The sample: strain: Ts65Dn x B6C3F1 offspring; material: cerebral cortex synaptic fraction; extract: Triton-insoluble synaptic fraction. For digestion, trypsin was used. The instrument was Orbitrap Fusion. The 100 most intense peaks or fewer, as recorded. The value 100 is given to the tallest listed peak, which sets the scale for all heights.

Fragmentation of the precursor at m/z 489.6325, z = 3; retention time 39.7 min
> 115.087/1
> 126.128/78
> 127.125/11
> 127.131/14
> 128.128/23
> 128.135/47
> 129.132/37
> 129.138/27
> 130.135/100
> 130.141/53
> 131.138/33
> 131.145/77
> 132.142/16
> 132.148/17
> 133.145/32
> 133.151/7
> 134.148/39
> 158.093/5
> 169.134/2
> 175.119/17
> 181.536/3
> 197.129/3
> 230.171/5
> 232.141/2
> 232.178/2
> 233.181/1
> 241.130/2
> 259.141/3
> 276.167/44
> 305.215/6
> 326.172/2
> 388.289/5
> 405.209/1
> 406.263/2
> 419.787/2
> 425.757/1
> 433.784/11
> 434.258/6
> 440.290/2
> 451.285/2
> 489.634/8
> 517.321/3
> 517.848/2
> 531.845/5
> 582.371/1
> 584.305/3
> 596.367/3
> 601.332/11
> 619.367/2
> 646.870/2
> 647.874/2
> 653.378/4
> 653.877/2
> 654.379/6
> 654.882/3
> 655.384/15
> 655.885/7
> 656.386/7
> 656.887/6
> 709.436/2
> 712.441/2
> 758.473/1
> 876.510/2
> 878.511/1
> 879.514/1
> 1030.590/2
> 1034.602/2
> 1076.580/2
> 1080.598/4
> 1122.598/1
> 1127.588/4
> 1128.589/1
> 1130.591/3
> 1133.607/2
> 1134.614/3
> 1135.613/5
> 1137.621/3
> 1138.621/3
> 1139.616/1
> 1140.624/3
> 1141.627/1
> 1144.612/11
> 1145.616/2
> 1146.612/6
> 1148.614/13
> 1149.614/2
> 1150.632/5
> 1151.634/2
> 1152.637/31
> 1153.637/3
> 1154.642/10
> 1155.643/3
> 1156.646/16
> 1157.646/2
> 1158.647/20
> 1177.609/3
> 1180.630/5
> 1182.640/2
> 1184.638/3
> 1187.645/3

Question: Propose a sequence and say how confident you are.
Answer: [+304.2071]-EK[+304.2071]PVETR
How sure: confident

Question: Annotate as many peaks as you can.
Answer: y1 175.12, y2 276.17, y3 405.21, y5 601.33, y6^2 517.32, b1 434.26, b2^2 433.78, b4^2 531.85, b5^2 596.37, y1-NH3 158.09, y2-NH3 259.14, y5-NH3 584.31, a1 406.26, precursor^3 489.63, internal PVE 326.17, internal K[+304.2071]PVE 758.47, tag ion 305.22, reporter 126.13, reporter 127.13, reporter 127.13, reporter 128.13, reporter 128.14, reporter 129.13, reporter 129.14, reporter 130.14, reporter 130.14, reporter 131.14, reporter 131.15, reporter 132.14, reporter 132.15, reporter 133.15, reporter 133.15, reporter 134.15

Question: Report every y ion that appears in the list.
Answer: y1, y2, y3, y5 and y6.